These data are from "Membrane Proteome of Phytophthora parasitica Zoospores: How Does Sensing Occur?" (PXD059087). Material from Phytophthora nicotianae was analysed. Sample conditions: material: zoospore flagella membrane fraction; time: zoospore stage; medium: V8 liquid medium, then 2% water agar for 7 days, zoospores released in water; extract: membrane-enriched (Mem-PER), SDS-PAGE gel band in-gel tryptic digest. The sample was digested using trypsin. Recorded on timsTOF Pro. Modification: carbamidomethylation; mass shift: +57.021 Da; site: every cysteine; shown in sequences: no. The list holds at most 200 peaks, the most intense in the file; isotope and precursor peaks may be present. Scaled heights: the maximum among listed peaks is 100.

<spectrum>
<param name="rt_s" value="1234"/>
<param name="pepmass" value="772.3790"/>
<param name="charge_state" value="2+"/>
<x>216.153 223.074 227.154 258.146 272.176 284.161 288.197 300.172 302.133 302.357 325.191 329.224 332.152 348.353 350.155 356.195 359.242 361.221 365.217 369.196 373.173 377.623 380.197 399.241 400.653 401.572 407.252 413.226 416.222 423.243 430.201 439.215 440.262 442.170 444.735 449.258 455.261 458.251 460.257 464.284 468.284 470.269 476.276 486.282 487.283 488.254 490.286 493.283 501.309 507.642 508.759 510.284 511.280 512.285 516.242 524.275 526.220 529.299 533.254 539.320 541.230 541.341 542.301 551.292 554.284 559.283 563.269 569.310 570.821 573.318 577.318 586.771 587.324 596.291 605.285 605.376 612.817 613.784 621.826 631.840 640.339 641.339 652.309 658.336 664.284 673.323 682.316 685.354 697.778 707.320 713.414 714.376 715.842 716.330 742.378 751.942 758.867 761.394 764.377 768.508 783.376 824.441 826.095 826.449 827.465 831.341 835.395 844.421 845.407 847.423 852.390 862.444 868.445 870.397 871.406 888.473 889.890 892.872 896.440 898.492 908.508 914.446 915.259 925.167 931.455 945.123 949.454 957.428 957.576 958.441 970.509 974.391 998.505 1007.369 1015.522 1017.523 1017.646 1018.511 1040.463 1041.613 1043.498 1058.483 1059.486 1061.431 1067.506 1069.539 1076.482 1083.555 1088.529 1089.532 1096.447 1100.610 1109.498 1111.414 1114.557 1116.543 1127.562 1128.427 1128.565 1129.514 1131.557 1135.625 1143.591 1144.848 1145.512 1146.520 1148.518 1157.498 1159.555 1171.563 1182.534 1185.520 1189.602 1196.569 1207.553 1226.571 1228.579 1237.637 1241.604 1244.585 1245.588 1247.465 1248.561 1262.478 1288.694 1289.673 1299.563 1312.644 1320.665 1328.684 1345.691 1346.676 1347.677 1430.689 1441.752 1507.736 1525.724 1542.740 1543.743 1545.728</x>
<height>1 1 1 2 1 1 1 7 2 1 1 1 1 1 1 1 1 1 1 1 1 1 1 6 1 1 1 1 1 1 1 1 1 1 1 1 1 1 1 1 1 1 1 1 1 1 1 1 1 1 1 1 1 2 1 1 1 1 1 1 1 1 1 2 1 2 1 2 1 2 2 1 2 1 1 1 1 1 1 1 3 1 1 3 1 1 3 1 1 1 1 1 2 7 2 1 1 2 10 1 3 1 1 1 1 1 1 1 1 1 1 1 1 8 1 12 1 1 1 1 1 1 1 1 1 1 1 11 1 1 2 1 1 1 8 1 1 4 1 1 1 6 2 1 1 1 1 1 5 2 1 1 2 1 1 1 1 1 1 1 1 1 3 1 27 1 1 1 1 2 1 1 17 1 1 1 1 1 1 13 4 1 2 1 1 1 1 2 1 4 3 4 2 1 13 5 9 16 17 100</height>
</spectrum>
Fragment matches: a(2) (272.176); b(2) (300.172); b(3) (399.241); b(4) (486.282); b(5)-H2O (569.310); b(5) (587.324); y(11)-H2O²⁺ (613.784); y(5) (682.316); y(12)-NH3²⁺ (707.320); y(12)²⁺ (715.842); b(7) (761.394); y(6) (783.376); b(8)-H2O (844.421); y(7)-H2O (852.390); b(8) (862.444); y(7) (870.397); y(7) iso1 (871.406); b(9)-H2O (931.455); b(9) (949.454); y(8) (957.428); y(9)-H2O (1040.463); y(9) (1058.483); y(9) iso1 (1059.486); y(10) (1145.512); y(10) iso1 (1146.520); y(11)-H2O (1226.571); y(11) (1244.585); y(11) iso1 (1245.588); y(12) (1430.689); precursor (1543.743)
Match: LWVSTSSTSYQER
Confidence: 99%
Chemical formula: C67H102N18O24
Calculated monoisotopic mass: 1542.7314 Da
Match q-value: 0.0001
Neutral mass: 1542.743 Da